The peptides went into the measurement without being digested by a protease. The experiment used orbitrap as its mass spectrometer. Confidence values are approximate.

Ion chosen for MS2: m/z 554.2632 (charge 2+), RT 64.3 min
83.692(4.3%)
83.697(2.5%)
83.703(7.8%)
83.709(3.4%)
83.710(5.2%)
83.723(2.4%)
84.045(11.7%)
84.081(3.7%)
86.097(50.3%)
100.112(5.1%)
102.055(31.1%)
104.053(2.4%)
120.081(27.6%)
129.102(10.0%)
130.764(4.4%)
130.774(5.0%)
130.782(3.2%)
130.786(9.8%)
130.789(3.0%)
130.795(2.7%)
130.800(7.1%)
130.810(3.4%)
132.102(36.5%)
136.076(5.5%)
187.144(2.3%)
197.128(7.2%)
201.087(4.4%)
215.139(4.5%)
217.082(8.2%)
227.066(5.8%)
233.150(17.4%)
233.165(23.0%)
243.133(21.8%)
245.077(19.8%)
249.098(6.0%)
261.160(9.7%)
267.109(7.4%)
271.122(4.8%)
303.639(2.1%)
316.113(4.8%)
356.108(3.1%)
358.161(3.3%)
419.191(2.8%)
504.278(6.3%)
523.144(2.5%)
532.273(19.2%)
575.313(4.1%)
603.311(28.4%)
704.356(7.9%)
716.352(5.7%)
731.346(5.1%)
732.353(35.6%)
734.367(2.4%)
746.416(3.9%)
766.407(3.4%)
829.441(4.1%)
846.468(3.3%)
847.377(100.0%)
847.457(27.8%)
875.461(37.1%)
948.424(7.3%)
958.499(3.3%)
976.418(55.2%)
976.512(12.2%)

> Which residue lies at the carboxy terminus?
The residue is leucine or isoleucine (L/I).

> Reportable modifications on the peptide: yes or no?
No modifications to list.

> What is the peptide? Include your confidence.
1) MRMLAEDEL (prob. 99%)

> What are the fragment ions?
132.10,y1
419.19,b3
532.27,b4
603.31,b5
732.35,b6
847.38,b7
976.42,b8
243.13,y2-18
358.16,y3-18
271.12,b2-17
504.28,a4
575.31,a5
704.36,a6
948.42,a8
201.09,internal AE
217.08,internal ED-28
227.07,internal ED-18
245.08,internal ED
316.11,internal AED
84.05,Imm-E-18
86.10,Imm-L/I
102.06,Imm-E
104.05,Imm-M
Probably co-isolated: FLIRESETL (2+, m/z 554.31): y2 233.15, b2 261.16, y6 734.37, b6 746.42, y7 847.46, b7 875.46, b8 976.51